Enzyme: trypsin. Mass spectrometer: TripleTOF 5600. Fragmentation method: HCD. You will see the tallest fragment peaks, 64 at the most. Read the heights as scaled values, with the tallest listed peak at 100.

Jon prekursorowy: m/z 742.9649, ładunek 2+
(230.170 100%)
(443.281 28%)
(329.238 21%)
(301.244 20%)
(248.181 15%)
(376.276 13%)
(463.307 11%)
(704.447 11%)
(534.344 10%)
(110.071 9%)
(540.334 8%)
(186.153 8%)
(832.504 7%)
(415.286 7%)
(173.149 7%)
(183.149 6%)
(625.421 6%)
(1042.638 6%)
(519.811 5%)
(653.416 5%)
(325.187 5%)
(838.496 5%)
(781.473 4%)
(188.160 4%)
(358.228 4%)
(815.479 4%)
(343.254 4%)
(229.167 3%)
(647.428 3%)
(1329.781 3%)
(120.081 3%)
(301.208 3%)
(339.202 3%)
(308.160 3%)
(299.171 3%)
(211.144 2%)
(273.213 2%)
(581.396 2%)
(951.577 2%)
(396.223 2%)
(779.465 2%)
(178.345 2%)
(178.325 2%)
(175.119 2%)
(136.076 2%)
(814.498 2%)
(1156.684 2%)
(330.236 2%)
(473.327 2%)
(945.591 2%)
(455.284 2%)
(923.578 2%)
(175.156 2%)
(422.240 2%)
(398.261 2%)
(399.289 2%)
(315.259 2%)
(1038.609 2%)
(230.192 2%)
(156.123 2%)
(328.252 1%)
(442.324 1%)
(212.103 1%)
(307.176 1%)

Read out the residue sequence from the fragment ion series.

Precursor m/z 742.9649, charge 2+, neutral mass 1483.915 Da.

y-ion series, C-terminus onward, starting at 19.018 (water plus a proton):
y1 376.276: +357.258 = K(+229.16)
y2 463.307: +87.031 = S
y3 534.344: +71.037 = A
y4 647.428: +113.084 = L/I
y5 704.447: +57.019 = G
y6 832.504: +128.057 = Q
y7 945.591: +113.087 = L/I
y8 1042.638: +97.047 = P
y9 1156.684: +114.046 = N
Subtracting the last y ion from MH+: 328.24 = V with the terminal +229.16

b series read N-terminus first; origin at a proton (1.007):
b1 329.238: +328.231 = V with the terminal +229.16
b2 443.281: +114.043 = N
b3 540.334: +97.053 = P
b4 653.416: +113.082 = L/I
b5 781.473: +128.057 = Q
b6 838.496: +57.023 = G
b7 951.577: +113.081 = L/I
Last b ion to whole peptide (MH+, less water): 515.33 = a gap, left open

[+229.1629]-VNPIQGLASK[+229.1629], calculated mass 1483.913 Da, is the peptide that was matched. Telling L from I takes more than these masses.

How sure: 99%
Identified fragments:
376.28 → y1
463.31 → y2
534.34 → y3
647.43 → y4
704.45 → y5
832.50 → y6
945.59 → y7
1042.64 → y8
1156.68 → y9
329.24 → b1
443.28 → b2
540.33 → b3
653.42 → b4
781.47 → b5
838.50 → b6
951.58 → b7
814.50 → y6-H2O
815.48 → y6-NH3
301.24 → a1
415.29 → a2
625.42 → a4
183.15 → int PI-CO
211.14 → int PI
212.10 → int NP
299.17 → int IQG
325.19 → int NPI
339.20 → int PIQ
396.22 → int PIQG
230.17 → whole tag